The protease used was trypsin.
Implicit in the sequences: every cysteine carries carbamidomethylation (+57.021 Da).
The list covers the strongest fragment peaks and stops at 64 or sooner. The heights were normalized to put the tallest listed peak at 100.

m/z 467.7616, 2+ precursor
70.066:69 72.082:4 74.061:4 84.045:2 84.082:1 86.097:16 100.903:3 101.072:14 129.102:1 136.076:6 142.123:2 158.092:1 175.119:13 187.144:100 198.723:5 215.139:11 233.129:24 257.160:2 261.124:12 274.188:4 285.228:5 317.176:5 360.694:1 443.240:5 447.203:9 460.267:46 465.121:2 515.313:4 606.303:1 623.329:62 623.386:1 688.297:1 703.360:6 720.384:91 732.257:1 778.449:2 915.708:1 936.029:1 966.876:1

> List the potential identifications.
TLPYWVR
Confidence in the match: almost certain

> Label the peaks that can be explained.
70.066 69 immonium P
72.082 4 immonium V
74.061 4 a1
84.045 2 unknown
84.082 1 unknown
86.097 16 immonium L/I
100.903 3 unknown
101.072 14 unknown
129.102 1 unknown
136.076 6 immonium Y
142.123 2 unknown
158.092 1 y1-NH3
175.119 13 y1
187.144 100 a2
198.723 5 unknown
215.139 11 b2
233.129 24 int. PY-CO
257.160 2 y2-NH3
261.124 12 int. PY
274.188 4 y2
285.228 5 unknown
317.176 5 unknown
360.694 1 y5++
443.240 5 y3-NH3
447.203 9 int. PYW
460.267 46 y3
465.121 2 unknown
515.313 4 unknown
606.303 1 y4-NH3
623.329 62 y4
623.386 1 unknown
688.297 1 unknown
703.360 6 y5-NH3
720.384 91 y5
732.257 1 unknown
778.449 2 unknown
915.708 1 unknown
936.029 1 unknown
966.876 1 unknown

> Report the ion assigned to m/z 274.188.
m/z 274.188 is due to y2, that is, the last 2 residues (VR), charge 1+.